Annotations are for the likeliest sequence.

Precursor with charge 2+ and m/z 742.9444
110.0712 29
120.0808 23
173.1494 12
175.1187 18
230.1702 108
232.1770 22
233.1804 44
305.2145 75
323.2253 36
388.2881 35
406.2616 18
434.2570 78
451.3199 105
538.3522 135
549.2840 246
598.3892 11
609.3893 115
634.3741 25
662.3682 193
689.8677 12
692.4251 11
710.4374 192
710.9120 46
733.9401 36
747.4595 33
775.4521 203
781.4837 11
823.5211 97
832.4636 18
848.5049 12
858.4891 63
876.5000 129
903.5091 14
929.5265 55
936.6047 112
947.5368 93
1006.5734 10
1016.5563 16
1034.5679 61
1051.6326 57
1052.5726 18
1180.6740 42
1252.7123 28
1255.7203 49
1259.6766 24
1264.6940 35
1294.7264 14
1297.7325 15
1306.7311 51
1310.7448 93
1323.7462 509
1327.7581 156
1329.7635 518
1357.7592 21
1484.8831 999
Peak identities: 305.2145: tag ion; 406.2616: a1; 434.2570: b1; 451.3199: y1; 538.3522: y2; 549.2840: b2; 609.3893: y3; 634.3741: a3; 662.3682: b3; 692.4251: y4-H2O; 710.4374: y4; 733.9401: p-H2O++; 747.4595: a4; 775.4521: b4; 823.5211: y5; 848.5049: a5; 858.4891: b5-H2O; 876.5000: b5; 929.5265: b6-H2O; 936.6047: y6; 947.5368: b6; 1006.5734: a7; 1016.5563: b7-H2O; 1034.5679: b7; 1051.6326: y7; 1484.8831: p
Candidate sequences:
#1 (+304.21)-EDLLTASK(+304.21): very high, 99%
PTMs: a TMTpro tag on the N-terminus and a TMTpro tag on K8 | Elemental formula: C53[13C]14H115N11[15N]4O21 | Calculated monoisotopic mass: 1483.8743 Da | Precursor mass error: -0.0 ppm | Backbone bonds with an ion: 7 of 7 | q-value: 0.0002 | Source protein: Microtubule-associated protein 2 (Map2, P15146) | Species: Rattus norvegicus | Measured neutral mass: 1483.874 Da

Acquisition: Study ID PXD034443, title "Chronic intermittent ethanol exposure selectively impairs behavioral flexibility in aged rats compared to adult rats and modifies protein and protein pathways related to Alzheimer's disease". Origin (species): Rattus norvegicus. Experimental condition: material: hippocampus; time: young adult (8 weeks old at start); tmt mix: ethanol gavage and water gavage rats; fraction: 2. The proteins were cleaved with trypsin. The instrument in this experiment was Q Exactive HF.